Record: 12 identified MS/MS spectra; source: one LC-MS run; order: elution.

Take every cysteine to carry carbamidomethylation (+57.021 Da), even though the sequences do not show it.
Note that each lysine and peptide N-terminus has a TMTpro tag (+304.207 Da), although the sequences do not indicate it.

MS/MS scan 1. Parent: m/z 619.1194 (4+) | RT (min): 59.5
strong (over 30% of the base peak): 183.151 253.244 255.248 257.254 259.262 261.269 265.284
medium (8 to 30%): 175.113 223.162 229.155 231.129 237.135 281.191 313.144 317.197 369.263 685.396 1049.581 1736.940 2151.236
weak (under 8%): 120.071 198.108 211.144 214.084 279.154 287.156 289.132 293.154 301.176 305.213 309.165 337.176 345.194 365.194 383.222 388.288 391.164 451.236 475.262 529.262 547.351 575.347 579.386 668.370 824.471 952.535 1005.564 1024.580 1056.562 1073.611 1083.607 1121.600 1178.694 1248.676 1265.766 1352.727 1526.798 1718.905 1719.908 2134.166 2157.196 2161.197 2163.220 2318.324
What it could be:
#1 KPLSSGSAAPQRPIATQR 90%
Theoretical neutral mass: 2472.4422 Da
Share of listed intensity explained: 11%
Measured neutral mass: 2472.448 Da
Residues whose order the peaks leave open: P2-L3, G6-S7, A8-R12, P13-I14, A15-R18
Annotation: tag ion (305.21), b1(2+) (369.26), y4 (475.26), y6-NH3 (668.37), y6 (685.40), y7-NH3 (824.47), y8-NH3 (952.54), y9-NH3 (1049.58), b7 (1265.77), y13 (1352.73), y15 (1526.80), y17-H2O (1718.91), y17-NH3 (1719.91), y17 (1736.94)

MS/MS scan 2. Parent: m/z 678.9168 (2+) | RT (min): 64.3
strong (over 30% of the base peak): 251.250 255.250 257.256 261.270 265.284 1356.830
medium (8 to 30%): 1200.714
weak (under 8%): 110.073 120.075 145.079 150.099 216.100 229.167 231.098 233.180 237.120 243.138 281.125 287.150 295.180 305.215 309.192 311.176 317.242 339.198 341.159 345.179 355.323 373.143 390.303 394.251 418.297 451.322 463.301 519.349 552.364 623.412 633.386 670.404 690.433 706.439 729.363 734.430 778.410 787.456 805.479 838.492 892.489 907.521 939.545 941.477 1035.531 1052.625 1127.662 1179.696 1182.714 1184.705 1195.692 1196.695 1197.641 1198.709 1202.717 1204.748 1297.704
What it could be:
#1 LTNTATK 90%
Theoretical neutral mass: 1355.8270 Da
Share of listed intensity explained: 17%
Measured neutral mass: 1355.819 Da
Residues whose order the peaks leave open: none
Annotation: tag ion (305.22), a1 (390.30), b1 (418.30), y1 (451.32), b2 (519.35), y2 (552.36), y3 (623.41), b3 (633.39), precursor-NH3(2+) (670.40), y4-H2O (706.44), b4 (734.43), b5-H2O (787.46), b5 (805.48), y5 (838.49), y6 (939.55), precursor (1356.83)

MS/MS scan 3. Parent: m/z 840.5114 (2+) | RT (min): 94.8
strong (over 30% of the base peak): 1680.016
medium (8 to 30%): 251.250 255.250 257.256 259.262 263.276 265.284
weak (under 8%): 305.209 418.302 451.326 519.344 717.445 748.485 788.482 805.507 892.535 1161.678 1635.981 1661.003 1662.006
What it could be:
#1 LTPTASGPSLK 90%
Theoretical neutral mass: 1679.0115 Da
Share of listed intensity explained: 44%
Measured neutral mass: 1679.008 Da
Residues whose order the peaks leave open: P3-T4, P8-K11
Annotation: b1 (418.30), b2 (519.34), b4 (717.45), y4 (748.49), b5 (788.48), y5 (805.51), y6 (892.54), y9 (1161.68), precursor (1680.02)

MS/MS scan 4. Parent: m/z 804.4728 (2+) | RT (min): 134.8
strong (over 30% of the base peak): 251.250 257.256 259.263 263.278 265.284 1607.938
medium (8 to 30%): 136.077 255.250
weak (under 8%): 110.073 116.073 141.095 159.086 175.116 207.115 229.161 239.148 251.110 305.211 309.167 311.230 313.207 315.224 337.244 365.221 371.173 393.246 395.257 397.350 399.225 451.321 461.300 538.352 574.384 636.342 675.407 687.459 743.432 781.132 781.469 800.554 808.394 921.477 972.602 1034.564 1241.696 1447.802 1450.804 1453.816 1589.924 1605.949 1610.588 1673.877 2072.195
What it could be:
#1 GVLLLGDAYNLR 90%
Theoretical neutral mass: 1606.9367 Da
Share of listed intensity explained: 35%
Protein match: Squalene monooxygenase (Sqle, A0A8C2LVW3)
Measured neutral mass: 1606.931 Da
Residues whose order the peaks leave open: G1-V2, G6-D7, A8-L11
Annotation: imm Y (136.08), y1 (175.12), tag ion (305.21), b2 (461.30), b3 (574.38), y5 (636.34), b4 (687.46), b5 (800.55), y7 (808.39), y8 (921.48), b7 (972.60), y9 (1034.56), precursor (1607.94)

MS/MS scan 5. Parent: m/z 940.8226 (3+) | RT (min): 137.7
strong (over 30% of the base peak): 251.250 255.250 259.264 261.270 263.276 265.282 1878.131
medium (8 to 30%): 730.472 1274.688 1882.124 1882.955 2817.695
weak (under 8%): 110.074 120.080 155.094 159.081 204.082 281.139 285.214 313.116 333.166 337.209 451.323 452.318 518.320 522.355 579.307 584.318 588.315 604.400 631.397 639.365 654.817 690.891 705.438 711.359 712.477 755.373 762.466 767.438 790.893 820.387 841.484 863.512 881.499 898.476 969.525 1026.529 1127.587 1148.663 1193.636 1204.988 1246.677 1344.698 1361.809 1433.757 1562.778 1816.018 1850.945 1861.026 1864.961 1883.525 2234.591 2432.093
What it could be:
#1 SVLTGTNDTVCAGITGAMNMAK 90%
Theoretical neutral mass: 2819.4477 Da
Share of listed intensity explained: 9%
Measured neutral mass: 2819.446 Da
Residues whose order the peaks leave open: S1-L3, N7-T9, V10-I14, N19-M20
Annotation: y1 (451.32), y2 (522.36), b3 (604.40), b4 (705.44), b5 (762.47), y4 (767.44), b6 (863.51), y5 (898.48), y6 (969.53), y7 (1026.53), y8 (1127.59), b9 (1193.64), b10-H2O (1274.69), b13-H2O (1562.78)

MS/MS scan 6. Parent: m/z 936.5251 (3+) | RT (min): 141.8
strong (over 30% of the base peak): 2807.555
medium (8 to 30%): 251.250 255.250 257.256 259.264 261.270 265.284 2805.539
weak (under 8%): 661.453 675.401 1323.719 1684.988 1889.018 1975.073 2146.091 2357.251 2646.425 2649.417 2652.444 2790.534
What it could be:
#1 AAIDWFDGKEFSGNPIK 90%
Theoretical neutral mass: 2806.5476 Da
Share of listed intensity explained: 45%
Measured neutral mass: 2806.553 Da
Residues whose order the peaks leave open: A1-D4, W5-D7, G8-F11, S12-N14, P15-I16
Annotation: y3 (661.45), b4 (675.40), y10 (1684.99), b11 (1889.02), b16 (2357.25), precursor (2807.56)

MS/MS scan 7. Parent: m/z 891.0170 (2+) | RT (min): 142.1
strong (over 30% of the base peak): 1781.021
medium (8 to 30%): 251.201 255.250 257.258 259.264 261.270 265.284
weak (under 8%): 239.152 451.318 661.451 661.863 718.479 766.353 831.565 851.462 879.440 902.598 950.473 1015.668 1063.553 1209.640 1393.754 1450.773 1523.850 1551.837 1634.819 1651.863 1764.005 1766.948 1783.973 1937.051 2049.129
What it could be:
#1 CWDIALGPLK 90%
Theoretical neutral mass: 1780.0203 Da
Share of listed intensity explained: 42%
Measured neutral mass: 1780.019 Da
Residues whose order the peaks leave open: C1-D3, P8-L9
Annotation: y1 (451.32), y3 (661.45), y4 (718.48), b3 (766.35), y5 (831.57), b4 (879.44), y6 (902.60), b5 (950.47), y7 (1015.67), b6 (1063.55), precursor (1781.02)

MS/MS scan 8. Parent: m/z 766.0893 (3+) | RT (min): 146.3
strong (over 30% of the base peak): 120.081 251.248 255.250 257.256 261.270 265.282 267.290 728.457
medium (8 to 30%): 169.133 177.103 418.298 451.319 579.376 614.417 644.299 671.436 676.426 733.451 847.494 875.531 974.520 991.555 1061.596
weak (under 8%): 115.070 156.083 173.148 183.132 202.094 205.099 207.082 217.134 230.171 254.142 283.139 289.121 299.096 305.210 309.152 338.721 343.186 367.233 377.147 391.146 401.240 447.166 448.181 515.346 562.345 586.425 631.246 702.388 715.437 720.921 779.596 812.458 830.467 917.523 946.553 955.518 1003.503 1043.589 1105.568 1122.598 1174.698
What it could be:
#1 LPVGGFADLMGSNGPQK 99%
Theoretical neutral mass: 2295.2542 Da
Share of listed intensity explained: 43%
Measured neutral mass: 2295.246 Da
Residues whose order the peaks leave open: G11-S12
Annotation: imm F (120.08), internal GPQ (283.14), y3(2+) (338.72), y4(2+) (367.23), b1 (418.30), y1 (451.32), b2 (515.35), y2-NH3 (562.35), y2 (579.38), a3 (586.43), b3 (614.42), b4 (671.44), y3 (676.43), y4-H2O (715.44), b5 (728.46), y4 (733.45), y5-NH3 (830.47), y5 (847.49), b6 (875.53), b7 (946.55), y7-NH3 (974.52), y7 (991.56), b8-H2O (1043.59), b8 (1061.60), y8-NH3 (1105.57), y8 (1122.60), b9 (1174.70)

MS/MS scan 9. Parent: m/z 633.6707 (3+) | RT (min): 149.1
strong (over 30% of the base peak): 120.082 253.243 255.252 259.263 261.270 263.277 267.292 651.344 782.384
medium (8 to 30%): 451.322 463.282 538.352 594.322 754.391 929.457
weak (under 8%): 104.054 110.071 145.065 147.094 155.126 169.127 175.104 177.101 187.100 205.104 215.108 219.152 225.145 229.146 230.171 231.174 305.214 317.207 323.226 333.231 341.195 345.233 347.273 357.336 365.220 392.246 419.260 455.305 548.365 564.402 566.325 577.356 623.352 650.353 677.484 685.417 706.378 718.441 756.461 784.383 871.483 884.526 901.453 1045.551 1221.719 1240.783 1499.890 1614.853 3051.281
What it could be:
#1 SAMGMFVDAFSK 99%
Theoretical neutral mass: 1897.9927 Da
Share of listed intensity explained: 34%
Measured neutral mass: 1897.990 Da
Residues whose order the peaks leave open: none
Annotation: imm M (104.05), imm F (120.08), tag ion (305.21), b1 (392.25), y1 (451.32), b2 (463.28), y2 (538.35), a3 (566.33), b3 (594.32), a4 (623.35), b4 (651.34), y3 (685.42), y11(2+) (754.39), y4 (756.46), b5 (782.38), y5 (871.48), a6 (901.45), b6 (929.46)

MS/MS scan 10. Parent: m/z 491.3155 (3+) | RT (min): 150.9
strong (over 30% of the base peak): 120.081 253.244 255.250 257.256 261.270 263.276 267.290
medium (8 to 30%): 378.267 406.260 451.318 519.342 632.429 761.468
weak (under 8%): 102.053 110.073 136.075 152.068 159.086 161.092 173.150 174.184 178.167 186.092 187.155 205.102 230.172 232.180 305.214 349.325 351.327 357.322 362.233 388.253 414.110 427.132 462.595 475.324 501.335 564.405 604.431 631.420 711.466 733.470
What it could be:
#1 TLLEFLK 95%
Theoretical neutral mass: 1470.9307 Da
Share of listed intensity explained: 32%
Measured neutral mass: 1470.925 Da
Residues whose order the peaks leave open: none
Annotation: imm E (102.05), imm F (120.08), tag ion (305.21), a1 (378.27), b1 (406.26), y1 (451.32), b2-H2O (501.34), b2 (519.34), y2 (564.41), a3 (604.43), b3 (632.43), y3 (711.47), a4 (733.47), b4 (761.47)

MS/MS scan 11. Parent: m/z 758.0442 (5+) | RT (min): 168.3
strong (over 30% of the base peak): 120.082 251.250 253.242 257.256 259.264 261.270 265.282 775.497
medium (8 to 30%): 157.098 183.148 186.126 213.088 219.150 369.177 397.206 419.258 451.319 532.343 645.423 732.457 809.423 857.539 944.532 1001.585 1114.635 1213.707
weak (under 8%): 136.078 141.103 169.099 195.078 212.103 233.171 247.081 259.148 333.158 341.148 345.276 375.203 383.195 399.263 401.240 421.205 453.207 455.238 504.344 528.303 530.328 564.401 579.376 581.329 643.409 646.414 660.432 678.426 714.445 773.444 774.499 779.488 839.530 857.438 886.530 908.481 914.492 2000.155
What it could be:
#1 NLISPDLGVVFLNVPENLKNPEPNIK 90%
Theoretical neutral mass: 3785.1913 Da
Share of listed intensity explained: 26%
Measured neutral mass: 3785.185 Da
Residues whose order the peaks leave open: P5-D6, L7-G8, V10-N20, P21-E22, P23-N24
Annotation: imm F (120.08), internal FLN (375.20), b1 (419.26), y1 (451.32), a2 (504.34), b2 (532.34), y2 (564.40), internal PDLGVV (581.33), b3 (645.42), y3-H2O (660.43), b4-H2O (714.45), b4 (732.46), internal KNPE (773.44), y4 (775.50), y5-H2O (886.53), b6 (944.53), y6 (1001.59), b8 (1114.64), b9 (1213.71)

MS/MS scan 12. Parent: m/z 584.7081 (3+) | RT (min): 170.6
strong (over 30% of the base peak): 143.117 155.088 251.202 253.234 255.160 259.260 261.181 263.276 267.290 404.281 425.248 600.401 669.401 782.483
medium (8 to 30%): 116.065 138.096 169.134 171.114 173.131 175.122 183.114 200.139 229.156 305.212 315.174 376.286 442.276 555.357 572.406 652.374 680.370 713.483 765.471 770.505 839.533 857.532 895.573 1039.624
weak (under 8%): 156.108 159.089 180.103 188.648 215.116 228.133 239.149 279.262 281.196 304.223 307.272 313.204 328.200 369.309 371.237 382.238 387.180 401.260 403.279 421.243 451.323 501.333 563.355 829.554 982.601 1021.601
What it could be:
#1 VPVLGSLLNLPGIR 99%
Theoretical neutral mass: 1751.0994 Da
Share of listed intensity explained: 37%
Protein match: Golgi transport 1B (Golt1b, A0A8C2M6X5)
Measured neutral mass: 1751.102 Da
Residues whose order the peaks leave open: P11-R14
Annotation: tag ion (305.21), y3-NH3 (328.20), a1 (376.29), b1 (404.28), y4-NH3 (425.25), y4 (442.28), b2 (501.33), y5 (555.36), a3 (572.41), b3 (600.40), y6-NH3 (652.37), y6 (669.40), b4 (713.48), b5 (770.51), y7 (782.48), b6-H2O (839.53), b6 (857.53), y8 (895.57), y9 (982.60), y10-H2O (1021.60), y10 (1039.62)

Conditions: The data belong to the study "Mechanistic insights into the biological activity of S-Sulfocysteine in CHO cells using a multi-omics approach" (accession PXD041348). The sample is from Cricetulus griseus. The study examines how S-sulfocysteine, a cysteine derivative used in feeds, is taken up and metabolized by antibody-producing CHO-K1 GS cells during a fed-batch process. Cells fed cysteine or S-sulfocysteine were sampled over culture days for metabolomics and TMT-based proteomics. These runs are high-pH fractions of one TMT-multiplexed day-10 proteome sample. Sample details: run type: fraction series; strain: CHO-K1 GS; material: cells; extract: tryptic peptides, high pH reversed-phase fraction; fraction: fraction 4. The protease used was trypsin. For these measurements the instrument was timsTOF Pro.